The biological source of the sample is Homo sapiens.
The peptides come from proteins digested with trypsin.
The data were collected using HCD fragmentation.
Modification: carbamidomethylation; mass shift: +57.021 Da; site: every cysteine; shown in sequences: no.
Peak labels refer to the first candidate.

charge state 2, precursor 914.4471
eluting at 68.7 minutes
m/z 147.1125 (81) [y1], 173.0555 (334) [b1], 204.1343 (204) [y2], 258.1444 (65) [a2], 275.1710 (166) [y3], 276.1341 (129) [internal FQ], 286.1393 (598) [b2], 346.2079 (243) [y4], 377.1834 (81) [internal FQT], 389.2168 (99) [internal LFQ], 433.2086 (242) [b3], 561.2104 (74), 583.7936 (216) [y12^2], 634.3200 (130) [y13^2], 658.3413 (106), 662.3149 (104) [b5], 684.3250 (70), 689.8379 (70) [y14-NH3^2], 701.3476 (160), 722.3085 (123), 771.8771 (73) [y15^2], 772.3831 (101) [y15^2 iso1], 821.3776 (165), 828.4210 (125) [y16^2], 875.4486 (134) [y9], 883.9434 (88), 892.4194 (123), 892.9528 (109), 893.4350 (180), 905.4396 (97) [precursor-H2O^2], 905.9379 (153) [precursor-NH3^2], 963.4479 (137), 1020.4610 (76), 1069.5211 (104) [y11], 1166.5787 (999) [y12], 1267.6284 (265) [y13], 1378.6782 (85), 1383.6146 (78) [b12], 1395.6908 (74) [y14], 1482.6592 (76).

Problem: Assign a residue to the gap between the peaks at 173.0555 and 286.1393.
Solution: Gap of 113.0838 observed, consistent with residue mass 113.0841 for leucine or isoleucine (L/I).

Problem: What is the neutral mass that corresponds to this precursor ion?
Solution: The value is 1826.880 Da, the product of (m/z − 1.00728) and 2.

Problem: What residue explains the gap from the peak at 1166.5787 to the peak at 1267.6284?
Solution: The gap is 101.0497, which matches threonine (T), residue mass 101.0477.

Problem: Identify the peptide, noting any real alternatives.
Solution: [Carbamyl]-ELFQTPGHTEEAVAAGK
Assignment confidence: high
Other contenders: none found